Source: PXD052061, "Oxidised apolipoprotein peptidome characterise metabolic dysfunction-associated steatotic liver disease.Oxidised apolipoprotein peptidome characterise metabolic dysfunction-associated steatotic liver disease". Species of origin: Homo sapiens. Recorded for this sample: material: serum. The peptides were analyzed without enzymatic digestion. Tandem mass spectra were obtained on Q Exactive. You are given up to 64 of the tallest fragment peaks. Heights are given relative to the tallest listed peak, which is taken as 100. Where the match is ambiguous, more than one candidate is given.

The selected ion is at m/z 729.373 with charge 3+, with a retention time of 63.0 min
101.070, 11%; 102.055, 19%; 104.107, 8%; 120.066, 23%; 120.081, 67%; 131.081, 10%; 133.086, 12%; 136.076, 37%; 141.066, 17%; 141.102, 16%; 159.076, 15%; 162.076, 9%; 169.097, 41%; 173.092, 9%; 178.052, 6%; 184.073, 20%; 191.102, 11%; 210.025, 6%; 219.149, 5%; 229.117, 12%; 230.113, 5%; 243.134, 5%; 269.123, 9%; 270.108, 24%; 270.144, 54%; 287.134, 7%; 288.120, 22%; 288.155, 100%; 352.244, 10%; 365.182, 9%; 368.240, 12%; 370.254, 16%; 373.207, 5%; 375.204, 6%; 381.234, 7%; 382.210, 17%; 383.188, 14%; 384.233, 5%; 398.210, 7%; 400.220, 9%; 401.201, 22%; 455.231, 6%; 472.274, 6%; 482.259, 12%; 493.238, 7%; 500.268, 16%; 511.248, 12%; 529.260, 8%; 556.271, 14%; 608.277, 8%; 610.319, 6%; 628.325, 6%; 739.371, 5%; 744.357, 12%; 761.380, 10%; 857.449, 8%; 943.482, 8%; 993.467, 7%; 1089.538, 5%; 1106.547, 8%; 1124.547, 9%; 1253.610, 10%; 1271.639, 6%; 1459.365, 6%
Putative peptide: GTELVNFLSYFVELGTQPAT (confidence 99%)
PTMs: none
Theoretical neutral mass: 2185.0943 Da
Explained intensity: 76%
Species: Homo sapiens
Observed mass: 2185.097 Da
Assigned peaks:
y3 288.155
imm F 120.081
y3-H2O 270.144
int. PA 169.097
imm Y 136.076
b3-H2O 270.108
y1 120.066
b3 288.120
b4 401.201
y1-H2O 102.055
b2-H2O 141.066
int. PA-CO 141.102
b5 500.268
b2 159.076
y6-H2O 556.271
b4-H2O 383.188
int. VE 229.117
b5-H2O 482.259
b7-NH3 744.357
imm Q 101.070
y2 191.102
b7 761.380
b11-H2O 1253.610
a2 131.081
int. GTQ-H2O 269.123
b10 1124.547
y2-H2O 173.092
int. LGTQ 400.220
b9-H2O 943.482
b10-H2O 1106.547
b8-NH3 857.449
int. GTQ 287.134
y4-H2O 398.210
b11 1271.639
a5 472.274
int. NFL 375.204
a4 373.207
int. EL 243.134
int. TQ 230.113